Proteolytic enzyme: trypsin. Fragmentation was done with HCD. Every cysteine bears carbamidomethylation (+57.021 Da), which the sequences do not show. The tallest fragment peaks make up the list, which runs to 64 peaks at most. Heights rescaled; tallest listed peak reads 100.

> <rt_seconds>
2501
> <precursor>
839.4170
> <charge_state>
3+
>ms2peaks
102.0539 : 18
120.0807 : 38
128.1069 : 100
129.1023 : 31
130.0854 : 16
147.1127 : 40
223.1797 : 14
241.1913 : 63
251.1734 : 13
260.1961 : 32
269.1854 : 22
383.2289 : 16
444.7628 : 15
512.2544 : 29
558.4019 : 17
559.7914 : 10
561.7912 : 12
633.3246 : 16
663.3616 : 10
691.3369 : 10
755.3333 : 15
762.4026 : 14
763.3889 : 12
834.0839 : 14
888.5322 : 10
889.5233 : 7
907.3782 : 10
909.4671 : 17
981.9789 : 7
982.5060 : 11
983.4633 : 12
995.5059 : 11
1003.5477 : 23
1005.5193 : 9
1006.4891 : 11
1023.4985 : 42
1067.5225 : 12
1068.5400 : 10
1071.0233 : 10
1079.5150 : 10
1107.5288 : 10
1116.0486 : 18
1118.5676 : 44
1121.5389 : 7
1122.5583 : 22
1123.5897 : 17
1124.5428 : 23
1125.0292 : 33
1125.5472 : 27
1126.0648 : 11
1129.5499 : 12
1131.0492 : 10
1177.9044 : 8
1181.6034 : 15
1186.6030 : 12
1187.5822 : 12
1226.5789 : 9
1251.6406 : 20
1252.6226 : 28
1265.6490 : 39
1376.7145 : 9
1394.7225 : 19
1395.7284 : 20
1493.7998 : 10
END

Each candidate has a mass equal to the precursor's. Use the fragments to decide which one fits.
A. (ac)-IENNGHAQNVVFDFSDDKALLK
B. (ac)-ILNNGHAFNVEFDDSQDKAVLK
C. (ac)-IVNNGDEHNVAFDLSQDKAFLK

B, namely (ac)-ILNNGHAFNVEFDDSQDKAVLK.

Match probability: 99%
Annotation:
147.1127	y1
260.1961	y2
558.4019	y5
888.5322	y8
444.7628	y8++
1003.5477	y9
1118.5676	y10
559.7914	y10++
1265.6490	y11
633.3246	y11++
981.9789	y17++
1067.5225	y19++
1124.5428	y20++
269.1854	b2
383.2289	b3
762.4026	b7
909.4671	b8
1023.4985	b9
512.2544	b9++
1122.5583	b10
561.7912	b10++
1079.5150	b19++
129.1023	y1-H2O
130.0854	y1-NH3
251.1734	b2-H2O
1006.4891	b9-NH3
691.3369	b12-NH3++
128.1069	a1
241.1913	a2
995.5059	a9
102.0539	Imm-E
120.0807	Imm-F